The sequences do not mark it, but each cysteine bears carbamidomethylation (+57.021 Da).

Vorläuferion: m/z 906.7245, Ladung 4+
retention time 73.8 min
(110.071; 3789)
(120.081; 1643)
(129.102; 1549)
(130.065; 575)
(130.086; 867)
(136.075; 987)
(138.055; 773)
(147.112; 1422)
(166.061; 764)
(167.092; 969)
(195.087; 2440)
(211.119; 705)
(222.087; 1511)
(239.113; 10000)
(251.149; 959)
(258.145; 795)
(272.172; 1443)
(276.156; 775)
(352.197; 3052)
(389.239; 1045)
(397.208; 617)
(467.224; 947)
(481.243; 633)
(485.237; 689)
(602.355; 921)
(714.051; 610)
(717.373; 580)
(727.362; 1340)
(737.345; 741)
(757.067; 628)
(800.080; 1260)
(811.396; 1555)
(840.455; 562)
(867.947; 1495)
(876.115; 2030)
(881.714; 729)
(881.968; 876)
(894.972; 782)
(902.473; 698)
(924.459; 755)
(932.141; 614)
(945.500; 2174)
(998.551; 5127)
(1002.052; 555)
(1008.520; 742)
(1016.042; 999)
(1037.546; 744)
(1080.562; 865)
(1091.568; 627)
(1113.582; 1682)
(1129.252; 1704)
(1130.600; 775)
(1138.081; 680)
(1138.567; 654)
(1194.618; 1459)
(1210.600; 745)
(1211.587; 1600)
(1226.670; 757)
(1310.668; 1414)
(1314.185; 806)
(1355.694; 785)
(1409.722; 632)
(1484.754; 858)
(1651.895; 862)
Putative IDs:
1. THLEDSLSLGRPLLIEDIHEELDPALDNVLEK (confidence 0.99)
Molecular formula: C159H259N41O55 | From protein: Dynein axonemal heavy chain 8 (DNAH8, Q96JB1) | Location: 3500-3531 | Organism: Homo sapiens
Fragment matches: 110.071: immonium H, 129.102: y1-H2O, 130.086: y1-NH3, 147.112: y1, 211.119: a2, 239.113: b2, 251.149: internal-HL, 258.145: y2-H2O, 276.156: y2, 352.197: b3, 389.239: y3, 397.208: internal-LDPA, 481.243: b4, 602.355: y5, 714.051: b19^3+, 717.373: y6, 757.067: b20^3+, 800.080: b21^3+, 811.396: y14^2+, 867.947: y15^2+, 876.115: b23^3+, 902.473: precursor-NH3^4+, 932.141: b25^3+, 945.500: b17^2+, 998.551: y9, 1002.052: b18^2+, 1091.568: y29^3+, 1113.582: y10, 1129.252: y30^3+, 1226.670: y11, 1355.694: y12, 1484.754: y13

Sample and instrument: The origin of the sample is Homo sapiens. Digest: trypsin. Fragmentation mode: HCD.